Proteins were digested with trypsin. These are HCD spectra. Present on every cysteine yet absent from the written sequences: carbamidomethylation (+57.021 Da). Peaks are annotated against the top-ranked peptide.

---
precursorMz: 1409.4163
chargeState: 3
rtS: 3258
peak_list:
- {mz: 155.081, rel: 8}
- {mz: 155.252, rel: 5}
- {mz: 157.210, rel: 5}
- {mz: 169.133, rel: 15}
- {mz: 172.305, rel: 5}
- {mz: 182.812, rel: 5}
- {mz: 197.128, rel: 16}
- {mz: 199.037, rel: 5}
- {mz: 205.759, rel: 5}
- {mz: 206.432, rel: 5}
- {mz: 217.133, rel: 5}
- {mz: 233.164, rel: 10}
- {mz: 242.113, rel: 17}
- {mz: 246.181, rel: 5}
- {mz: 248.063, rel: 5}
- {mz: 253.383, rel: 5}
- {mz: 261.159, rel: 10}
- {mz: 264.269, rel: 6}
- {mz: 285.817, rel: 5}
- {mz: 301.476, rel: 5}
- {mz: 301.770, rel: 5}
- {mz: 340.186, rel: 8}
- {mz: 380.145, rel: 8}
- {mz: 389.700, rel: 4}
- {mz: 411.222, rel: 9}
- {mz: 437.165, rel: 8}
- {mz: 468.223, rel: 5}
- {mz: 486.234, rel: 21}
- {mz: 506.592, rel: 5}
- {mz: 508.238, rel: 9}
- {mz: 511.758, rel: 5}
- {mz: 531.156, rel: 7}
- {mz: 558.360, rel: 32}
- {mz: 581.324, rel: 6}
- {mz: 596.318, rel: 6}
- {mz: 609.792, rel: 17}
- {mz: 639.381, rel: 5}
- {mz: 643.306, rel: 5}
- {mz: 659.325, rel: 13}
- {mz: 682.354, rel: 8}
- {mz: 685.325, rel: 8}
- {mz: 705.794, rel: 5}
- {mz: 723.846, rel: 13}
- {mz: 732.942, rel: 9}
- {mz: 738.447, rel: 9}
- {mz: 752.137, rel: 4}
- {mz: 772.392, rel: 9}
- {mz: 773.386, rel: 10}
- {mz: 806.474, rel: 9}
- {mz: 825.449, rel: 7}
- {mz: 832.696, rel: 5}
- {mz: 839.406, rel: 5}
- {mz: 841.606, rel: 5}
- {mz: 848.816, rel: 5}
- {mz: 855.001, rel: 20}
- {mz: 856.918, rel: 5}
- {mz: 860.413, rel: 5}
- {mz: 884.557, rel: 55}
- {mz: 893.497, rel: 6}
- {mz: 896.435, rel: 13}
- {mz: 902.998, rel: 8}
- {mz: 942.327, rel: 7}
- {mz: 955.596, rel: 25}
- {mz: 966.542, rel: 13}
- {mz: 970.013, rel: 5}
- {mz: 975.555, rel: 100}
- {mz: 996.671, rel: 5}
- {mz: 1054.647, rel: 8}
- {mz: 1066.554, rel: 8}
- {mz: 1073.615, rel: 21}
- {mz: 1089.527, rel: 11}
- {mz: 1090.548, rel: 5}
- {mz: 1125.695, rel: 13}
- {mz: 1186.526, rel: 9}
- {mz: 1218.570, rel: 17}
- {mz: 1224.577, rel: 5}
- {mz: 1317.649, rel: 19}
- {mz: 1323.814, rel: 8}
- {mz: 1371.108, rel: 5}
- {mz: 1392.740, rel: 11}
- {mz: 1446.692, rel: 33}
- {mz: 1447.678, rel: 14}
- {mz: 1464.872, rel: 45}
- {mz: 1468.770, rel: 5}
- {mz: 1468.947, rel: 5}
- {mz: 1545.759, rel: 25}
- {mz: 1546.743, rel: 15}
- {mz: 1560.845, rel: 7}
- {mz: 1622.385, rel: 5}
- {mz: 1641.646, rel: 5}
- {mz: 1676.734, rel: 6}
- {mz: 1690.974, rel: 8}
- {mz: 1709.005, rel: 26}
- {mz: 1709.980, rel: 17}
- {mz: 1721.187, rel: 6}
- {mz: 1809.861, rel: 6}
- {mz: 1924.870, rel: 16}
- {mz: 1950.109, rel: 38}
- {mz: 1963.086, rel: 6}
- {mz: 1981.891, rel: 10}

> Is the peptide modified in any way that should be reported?
No.

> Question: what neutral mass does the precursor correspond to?
The calculation (m/z − 1.00728) × 3 returns 4225.227 Da.

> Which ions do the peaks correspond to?
246.181 [y2 +VK] | 558.360 [y5 +PSK] | 884.557 [y8 +PTK] | 955.596 [y9 +A] | 1054.647 [y10 +V] | 1125.695 [y11 +A] | 1464.872 [y14 +PLE] | 732.942 [y14++] | 806.474 [y15++ +F] | 1709.005 [y16 +P] | 855.001 [y16++] | 1950.109 [y19 +PGS] | 975.555 [y19++] | 1073.615 [y21++ +PV] | 261.159 [b2 +FL] | 772.392 [b6] | 1089.527 [b9 +GPY] | 1218.570 [b10 +E] | 609.792 [b10++] | 1317.649 [b11 +V] | 659.325 [b11++] | 1446.692 [b12 +E] | 723.846 [b12++] | 1545.759 [b13 +V] | 773.386 [b13++] | 1809.861 [b15 +TY] | 1924.870 [b16 +D] | 1981.891 [b17 +G] | 1690.974 [y16-H2O] | 966.542 [y19-H2O++] | 1560.845 [y30-NH3++] | 896.435 [b15-H2O++] | 233.164 [a2] | 155.081 [internal GP] | 169.133 [internal VP-CO] | 197.128 [internal VP] | 242.113 [internal PGS] | 340.186 [internal PLE] | 380.145 [internal TYD] | 411.222 [internal PLEA] | 437.165 [internal TYDG] | 486.234 [internal PGSPF] | 581.324 [internal PLEAVA] | 639.381 [internal PTKPSK]

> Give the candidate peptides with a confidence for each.
FLPREEGPYEVEVTYDGVPVPGSPFPLEAVAPTKPSKVK
P(correct): 0.99

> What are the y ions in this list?
y2, y5, y8, y9, y10, y11, y14, y15, y16, y19 and y21.

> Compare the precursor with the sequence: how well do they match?
The calculated m/z is 1409.4068, so the error is +6.7 ppm.